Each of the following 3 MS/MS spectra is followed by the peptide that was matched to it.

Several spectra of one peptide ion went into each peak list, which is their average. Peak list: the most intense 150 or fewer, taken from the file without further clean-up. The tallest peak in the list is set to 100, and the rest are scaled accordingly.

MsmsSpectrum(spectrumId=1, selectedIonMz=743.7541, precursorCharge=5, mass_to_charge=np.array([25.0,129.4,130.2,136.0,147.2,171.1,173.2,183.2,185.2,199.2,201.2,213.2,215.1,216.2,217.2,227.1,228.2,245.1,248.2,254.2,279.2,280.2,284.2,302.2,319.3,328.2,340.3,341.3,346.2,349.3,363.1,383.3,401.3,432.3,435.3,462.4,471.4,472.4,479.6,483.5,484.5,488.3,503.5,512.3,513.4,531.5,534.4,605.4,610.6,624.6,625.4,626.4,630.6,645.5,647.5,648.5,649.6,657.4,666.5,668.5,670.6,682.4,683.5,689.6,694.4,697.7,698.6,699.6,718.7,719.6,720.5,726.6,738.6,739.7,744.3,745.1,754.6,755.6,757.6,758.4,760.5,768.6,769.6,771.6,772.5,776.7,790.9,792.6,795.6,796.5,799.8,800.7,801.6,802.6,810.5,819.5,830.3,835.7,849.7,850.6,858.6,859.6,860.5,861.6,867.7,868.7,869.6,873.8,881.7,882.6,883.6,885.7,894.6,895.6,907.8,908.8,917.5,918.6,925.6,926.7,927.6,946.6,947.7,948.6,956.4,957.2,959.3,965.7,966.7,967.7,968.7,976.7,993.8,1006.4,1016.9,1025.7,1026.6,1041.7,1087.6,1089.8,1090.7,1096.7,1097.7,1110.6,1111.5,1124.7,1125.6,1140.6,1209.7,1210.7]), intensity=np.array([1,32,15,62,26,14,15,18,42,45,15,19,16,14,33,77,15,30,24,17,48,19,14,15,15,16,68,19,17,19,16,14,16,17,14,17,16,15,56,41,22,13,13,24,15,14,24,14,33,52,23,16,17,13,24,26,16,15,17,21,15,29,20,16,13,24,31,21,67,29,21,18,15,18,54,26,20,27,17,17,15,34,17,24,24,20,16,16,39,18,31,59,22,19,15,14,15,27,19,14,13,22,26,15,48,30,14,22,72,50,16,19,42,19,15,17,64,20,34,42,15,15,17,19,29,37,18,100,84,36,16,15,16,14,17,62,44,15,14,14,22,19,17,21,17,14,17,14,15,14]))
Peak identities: 136.0 = Y immonium; 147.2 = y(1); 248.2 = y(2); 254.2 = b(2); 319.3 = y(3); 383.3 = b(3); 432.3 = y(4); 483.5 = y(9)²⁺; 512.3 = b(4); 531.5 = y(5); 668.5 = y(6); 682.4 = b(6); 698.6 = b(13)²⁺; 755.6 = y(7); 800.7 = b(15)²⁺; 810.5 = b(8); 917.5 = b(17)²⁺; 925.6 = b(9); 965.7 = y(9); 1025.7 = b(19)²⁺; 1096.7 = y(10); 1097.7 = y(10) iso1; 1140.6 = b(21)²⁺; 1209.7 = y(11); 1210.7 = y(11) iso1
Rank 1: RPEEIGAGDQ(deam)GHM(ox)FGYATDETPELMPLSHVLATK
Match probability: 98%
Residues whose order the peaks leave open: R1-P2, I5-G6, A7-G8, Q10-M13, F14-G15, Y16-A17, T18-D19, E20-T21, P22-E23, P26-L27

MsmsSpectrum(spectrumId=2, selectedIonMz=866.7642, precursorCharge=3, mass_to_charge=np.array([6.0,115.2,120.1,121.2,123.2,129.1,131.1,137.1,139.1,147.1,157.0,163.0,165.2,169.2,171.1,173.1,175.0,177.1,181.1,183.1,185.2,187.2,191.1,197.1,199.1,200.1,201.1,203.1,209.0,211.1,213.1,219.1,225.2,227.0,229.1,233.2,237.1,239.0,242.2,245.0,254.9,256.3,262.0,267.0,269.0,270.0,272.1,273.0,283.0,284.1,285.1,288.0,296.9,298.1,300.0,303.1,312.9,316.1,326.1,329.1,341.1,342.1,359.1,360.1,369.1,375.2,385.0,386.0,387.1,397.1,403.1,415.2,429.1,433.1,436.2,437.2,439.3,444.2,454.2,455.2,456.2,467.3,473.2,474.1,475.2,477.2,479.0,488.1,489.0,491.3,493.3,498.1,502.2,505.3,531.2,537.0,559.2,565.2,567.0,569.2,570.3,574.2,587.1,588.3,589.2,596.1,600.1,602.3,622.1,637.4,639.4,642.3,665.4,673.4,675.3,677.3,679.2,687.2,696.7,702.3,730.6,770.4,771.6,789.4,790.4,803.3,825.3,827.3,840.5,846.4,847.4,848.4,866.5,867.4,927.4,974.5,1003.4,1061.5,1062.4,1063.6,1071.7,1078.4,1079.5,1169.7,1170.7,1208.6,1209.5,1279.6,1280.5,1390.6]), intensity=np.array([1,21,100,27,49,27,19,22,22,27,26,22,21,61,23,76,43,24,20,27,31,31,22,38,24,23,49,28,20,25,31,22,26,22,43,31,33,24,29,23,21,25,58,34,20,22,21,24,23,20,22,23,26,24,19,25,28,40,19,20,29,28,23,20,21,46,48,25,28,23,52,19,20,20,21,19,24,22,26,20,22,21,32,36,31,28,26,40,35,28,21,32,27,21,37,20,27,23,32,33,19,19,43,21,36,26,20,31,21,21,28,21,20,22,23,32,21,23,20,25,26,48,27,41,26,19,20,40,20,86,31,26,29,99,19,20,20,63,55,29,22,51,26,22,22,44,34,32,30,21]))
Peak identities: 120.1 = F immonium; 147.1 = y(1); 173.1 = a(2); 201.1 = b(2); 262.0 = y(2); 288.0 = b(3); 375.2 = y(3); 403.1 = b(4); 488.1 = y(4); 498.1 = b(5)-H2O; 531.2 = y(10)²⁺; 559.2 = a(6); 569.2 = b(6)-H2O; 587.1 = b(6); 588.3 = b(6) iso1; 589.2 = y(5); 702.3 = b(7); 789.4 = y(7); 790.4 = y(7) iso1; 846.4 = y(8); 847.4 = y(8) iso1; 974.5 = y(9); 1061.5 = y(10); 1078.4 = b(11); 1079.5 = b(11) iso1; 1208.6 = y(11); 1209.5 = y(11) iso1; 1279.6 = y(12); 1280.5 = y(12) iso1; 1390.6 = b(14) or y(13)-NH3
Rank 1: SLSDLADSSSDLQAFSQGLSTLLDK
Match probability: 99%
Residues whose order the peaks leave open: S1-L2, L5-A6, S8-D11, L12-Q13, L19-S20

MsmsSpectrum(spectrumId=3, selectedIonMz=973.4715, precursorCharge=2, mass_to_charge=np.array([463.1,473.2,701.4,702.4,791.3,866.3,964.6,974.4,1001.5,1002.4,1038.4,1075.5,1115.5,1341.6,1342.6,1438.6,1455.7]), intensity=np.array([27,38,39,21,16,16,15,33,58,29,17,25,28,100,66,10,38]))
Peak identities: 463.1 = a(4); 473.2 = b(4)-H2O; 791.3 = y(6); 964.6 = precursor-H2O²⁺; 1001.5 = y(8); 1002.4 = y(8) iso1; 1115.5 = y(9); 1341.6 = y(11); 1342.6 = y(11) iso1; 1438.6 = y(12)-NH3; 1455.7 = y(12)
Rank 1: TM(ox)EINPENPIMDELRK
Match probability: 90%
Residues whose order the peaks leave open: T1-I4, P6-E7, P9-I10, M11-K16

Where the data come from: The sample originates from Zea mays. Fragmented using HCD. Fragment masses are of low resolution, good to about 0.5 m/z.